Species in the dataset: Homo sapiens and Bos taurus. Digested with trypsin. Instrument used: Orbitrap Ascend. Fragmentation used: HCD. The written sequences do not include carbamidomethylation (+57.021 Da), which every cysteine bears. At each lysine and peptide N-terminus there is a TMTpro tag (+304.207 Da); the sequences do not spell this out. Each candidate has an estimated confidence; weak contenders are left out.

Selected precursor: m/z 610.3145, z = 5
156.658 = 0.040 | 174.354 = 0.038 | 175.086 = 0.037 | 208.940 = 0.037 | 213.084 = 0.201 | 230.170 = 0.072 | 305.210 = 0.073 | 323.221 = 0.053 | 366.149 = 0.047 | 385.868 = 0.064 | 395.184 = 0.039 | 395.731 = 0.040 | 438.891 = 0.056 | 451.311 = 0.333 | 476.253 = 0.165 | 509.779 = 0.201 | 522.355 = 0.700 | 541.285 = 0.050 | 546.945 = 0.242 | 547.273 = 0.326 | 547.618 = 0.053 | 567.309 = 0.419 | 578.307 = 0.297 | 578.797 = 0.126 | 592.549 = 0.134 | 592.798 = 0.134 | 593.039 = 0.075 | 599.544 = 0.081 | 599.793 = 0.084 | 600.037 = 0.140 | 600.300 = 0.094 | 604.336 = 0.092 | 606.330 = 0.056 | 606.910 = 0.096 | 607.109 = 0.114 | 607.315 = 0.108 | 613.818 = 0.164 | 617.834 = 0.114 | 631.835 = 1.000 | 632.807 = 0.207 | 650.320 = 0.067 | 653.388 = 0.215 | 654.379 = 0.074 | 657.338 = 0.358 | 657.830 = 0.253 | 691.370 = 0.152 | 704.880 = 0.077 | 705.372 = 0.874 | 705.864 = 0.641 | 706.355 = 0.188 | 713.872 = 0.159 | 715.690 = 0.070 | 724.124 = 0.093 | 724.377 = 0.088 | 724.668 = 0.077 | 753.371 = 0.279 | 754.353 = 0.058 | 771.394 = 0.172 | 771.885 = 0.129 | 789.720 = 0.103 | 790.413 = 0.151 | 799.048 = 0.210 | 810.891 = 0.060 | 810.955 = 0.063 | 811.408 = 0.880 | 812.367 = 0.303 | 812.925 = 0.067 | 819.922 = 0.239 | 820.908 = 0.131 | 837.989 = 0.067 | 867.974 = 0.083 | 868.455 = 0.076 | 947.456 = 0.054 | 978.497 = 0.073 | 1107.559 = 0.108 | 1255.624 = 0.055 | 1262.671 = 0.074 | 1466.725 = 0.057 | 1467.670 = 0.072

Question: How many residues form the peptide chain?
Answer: Number of residues: 21.

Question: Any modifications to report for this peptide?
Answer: No, none to report.

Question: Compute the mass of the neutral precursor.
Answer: Computed: 3046.536 Da. Method: (m/z − 1.00728) × 5.

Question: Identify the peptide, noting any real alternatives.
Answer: LRFPAEDEFPDLSAHNNHMAK
Probability: 0.99

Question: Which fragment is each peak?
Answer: 213.084 is PD internal; 305.210 is whole tag; 366.149 is HNN internal; 385.868 is y_7+++; 395.731 is y_4++; 451.311 is y_1+; 476.253 is y_10+++; 509.779 is y_6++; 522.355 is y_2+; 546.945 is y_12+++; 567.309 is b_7++; 578.307 is y_7++; 606.910 is precursor-NH3^5; 607.109 is precursor-NH3^5 isotope; 607.315 is precursor-NH3^5 2nd isotope; 613.818 is y_8++; 631.835 is b_8++; 653.388 is y_3+; 657.338 is y_9++; 704.880 is y_10-H2O++; 705.372 is b_9++; 713.872 is y_10++; 753.371 is b_17+++; 771.394 is y_11++; 799.048 is b_18+++; 811.408 is b_11++; 819.922 is y_12++; 1262.671 is b_8+

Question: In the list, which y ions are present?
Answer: y1, y2, y3, y4, y6, y7, y8, y9, y10, y11 and y12.

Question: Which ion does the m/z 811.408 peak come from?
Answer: That peak, m/z 811.408, is b_11++: the first 11 residues (LRFPAEDEFPD), charge 2+.

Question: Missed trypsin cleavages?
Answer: 1; cleavage was missed after R2.

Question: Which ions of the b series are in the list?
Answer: b7, b8, b9, b11, b17 and b18.